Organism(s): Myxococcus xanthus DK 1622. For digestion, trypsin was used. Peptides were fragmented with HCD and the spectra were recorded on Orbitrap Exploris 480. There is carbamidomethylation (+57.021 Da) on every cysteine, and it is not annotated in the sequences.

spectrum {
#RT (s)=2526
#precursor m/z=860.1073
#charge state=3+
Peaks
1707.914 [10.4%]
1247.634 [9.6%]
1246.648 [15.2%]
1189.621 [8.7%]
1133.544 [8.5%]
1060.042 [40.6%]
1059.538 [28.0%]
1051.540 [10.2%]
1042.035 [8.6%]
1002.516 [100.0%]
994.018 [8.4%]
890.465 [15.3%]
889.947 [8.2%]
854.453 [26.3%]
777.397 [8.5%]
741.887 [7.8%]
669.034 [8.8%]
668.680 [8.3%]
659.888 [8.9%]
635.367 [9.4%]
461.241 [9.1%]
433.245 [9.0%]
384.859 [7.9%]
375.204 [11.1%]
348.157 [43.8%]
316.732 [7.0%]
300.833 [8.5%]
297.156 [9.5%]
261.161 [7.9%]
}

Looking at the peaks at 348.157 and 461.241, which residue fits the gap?
The residue matching the gap of 113.084 is leucine or isoleucine (L/I), residue mass 113.084.

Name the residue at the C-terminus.
Arginine [R].

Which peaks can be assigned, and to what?
1002.516 y17++, 348.157 b3, 1060.042 y18++ isotope, 1059.538 y18++, 854.453 y14++, 890.465 y7, 1246.648 y10, 375.204 int FLN, 1707.914 y14, 297.156 int PQA, 461.241 b4, 433.245 a4, 1189.621 y20++, 777.397 y6, 1133.544 y9, 994.018 y17-NH3++, 889.947 y15++, 261.161 int FL, 741.887 y12++

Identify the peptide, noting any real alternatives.
AEFLNPQAPQHVLNELEQTLMR
Reliability: confident, 99%
Close rivals: none close